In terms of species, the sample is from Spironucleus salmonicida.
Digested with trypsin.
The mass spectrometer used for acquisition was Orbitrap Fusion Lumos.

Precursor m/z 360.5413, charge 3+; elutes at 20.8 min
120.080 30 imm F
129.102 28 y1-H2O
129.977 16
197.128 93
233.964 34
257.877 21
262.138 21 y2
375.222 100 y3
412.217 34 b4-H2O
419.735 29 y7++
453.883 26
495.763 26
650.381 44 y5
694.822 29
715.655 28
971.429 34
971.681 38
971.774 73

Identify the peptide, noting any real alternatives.
  QLSTFKIDK (prob. 0.99)

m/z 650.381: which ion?
The signal at m/z 650.381 corresponds to y5, namely the last 5 residues (FKIDK), charge 1+.

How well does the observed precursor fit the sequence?
Taking 360.5414 as the calculated m/z, the error equals -0.2 ppm.